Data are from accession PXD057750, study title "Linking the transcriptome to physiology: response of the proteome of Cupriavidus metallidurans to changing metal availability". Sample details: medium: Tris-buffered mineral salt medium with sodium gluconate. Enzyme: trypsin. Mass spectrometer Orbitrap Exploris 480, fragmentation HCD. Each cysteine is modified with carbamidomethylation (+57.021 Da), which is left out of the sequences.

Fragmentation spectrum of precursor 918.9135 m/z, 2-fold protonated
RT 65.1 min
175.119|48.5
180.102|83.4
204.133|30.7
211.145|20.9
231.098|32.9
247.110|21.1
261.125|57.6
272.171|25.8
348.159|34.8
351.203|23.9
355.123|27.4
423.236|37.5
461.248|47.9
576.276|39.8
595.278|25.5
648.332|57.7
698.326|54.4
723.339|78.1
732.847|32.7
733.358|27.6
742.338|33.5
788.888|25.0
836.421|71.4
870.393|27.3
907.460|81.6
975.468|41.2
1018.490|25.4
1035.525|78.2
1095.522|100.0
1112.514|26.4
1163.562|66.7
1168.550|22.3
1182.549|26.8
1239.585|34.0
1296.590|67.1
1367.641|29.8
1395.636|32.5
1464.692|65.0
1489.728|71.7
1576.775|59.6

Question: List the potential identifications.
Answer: EGADPAGGSPQQFGDFTR, 99%

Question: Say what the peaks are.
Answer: 175.119 (y_1), 355.123 (b_4-H2O), 423.236 (y_3), 595.278 (y_5), 732.847 (y_14 2+), 742.338 (y_6), 1095.522 (y_9), 1182.549 (y_10), 1239.585 (y_11), 1296.590 (y_12), 1367.641 (y_13), 1464.692 (y_14)
Looks chimeric with: LM(ox)SPTQQQALFDNTAR [z=2] - 261.125 (b_2), 348.159 (b_3), 461.248 (y_4), 576.276 (y_5), 723.339 (y_6), 836.421 (y_7), 907.460 (y_8), 1035.525 (y_9), 1576.775 (y_14)